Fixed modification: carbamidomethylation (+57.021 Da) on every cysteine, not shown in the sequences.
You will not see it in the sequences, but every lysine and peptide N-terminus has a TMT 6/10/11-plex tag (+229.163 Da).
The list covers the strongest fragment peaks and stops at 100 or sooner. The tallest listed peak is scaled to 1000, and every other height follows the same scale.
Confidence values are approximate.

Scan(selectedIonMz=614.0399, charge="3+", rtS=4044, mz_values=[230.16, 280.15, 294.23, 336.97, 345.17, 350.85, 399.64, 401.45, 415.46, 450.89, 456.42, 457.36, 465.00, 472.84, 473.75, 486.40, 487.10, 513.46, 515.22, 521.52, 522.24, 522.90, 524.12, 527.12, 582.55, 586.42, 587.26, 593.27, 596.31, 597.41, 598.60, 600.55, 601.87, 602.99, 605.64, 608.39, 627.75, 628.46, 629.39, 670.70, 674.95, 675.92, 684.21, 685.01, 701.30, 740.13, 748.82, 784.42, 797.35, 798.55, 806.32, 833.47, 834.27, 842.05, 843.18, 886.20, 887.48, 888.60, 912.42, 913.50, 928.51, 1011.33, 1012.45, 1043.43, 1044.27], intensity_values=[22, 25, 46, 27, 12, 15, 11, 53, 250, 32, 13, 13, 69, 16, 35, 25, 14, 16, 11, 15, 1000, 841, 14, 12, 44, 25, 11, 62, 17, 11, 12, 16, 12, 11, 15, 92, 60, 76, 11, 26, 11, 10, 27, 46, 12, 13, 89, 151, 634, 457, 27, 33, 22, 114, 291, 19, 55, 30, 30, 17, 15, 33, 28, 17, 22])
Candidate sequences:
1. KPIDQRLEGIVN [0.80]
Precursor neutral mass: 1839.098 Da
Annotation: b1++ at 294.23 | y8++ at 465.00 | y9++ at 522.24 | parent-H2O+++ at 608.39 | b9++ at 748.82 | b3 at 797.35 | b4 at 912.42 | b4 isotope at 913.50

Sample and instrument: Organism: Mus musculus. Protein cleavage by trypsin. Instrument: Orbitrap Fusion Lumos; fragmentation: CID. Fragment m/z values are accurate only to about 0.5.